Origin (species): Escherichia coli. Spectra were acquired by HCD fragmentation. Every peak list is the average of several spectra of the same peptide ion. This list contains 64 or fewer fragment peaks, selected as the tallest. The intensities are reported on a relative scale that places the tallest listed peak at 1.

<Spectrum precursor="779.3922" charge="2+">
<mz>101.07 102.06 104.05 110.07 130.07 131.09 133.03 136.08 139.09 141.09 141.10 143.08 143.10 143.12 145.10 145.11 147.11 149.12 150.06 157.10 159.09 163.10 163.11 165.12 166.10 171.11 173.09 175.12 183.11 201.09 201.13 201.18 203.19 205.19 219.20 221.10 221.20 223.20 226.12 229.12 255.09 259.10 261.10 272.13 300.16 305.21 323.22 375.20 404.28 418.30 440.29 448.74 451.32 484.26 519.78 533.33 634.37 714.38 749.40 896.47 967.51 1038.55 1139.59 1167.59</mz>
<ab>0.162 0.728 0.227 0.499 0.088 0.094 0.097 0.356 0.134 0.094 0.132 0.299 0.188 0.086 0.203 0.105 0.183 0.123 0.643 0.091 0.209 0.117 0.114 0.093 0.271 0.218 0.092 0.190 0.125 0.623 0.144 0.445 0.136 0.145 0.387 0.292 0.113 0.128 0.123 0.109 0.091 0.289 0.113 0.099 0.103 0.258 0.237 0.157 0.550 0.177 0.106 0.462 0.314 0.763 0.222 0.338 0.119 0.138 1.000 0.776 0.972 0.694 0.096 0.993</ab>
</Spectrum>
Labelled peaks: {"immonium E": 102.06, "immonium M": 104.05, "y(1)": 150.06, "y(2)": 221.10, "internal-AAE": 272.13, "internal-AEV": 300.16, "intact tag": 305.21, "b(1)": 404.28, "b(2)": 533.33, "b(3)": 634.37, "b(4)": 749.40, "b(5)": 896.47, "b(6)": 967.51, "b(7)": 1038.55, "a(8)": 1139.59, "b(8)": 1167.59}
Candidates:
1. (itraq8)-VETDFAAEVAAM (very strong)
Formula: C61[13C]7H108N15[15N]O23S
Theoretical neutral mass: 1556.7699 Da
Protein: Elongation factor Ts (tsf, P0A6P1)
Organism: Escherichia coli
Stretches of unproven order: V9-A10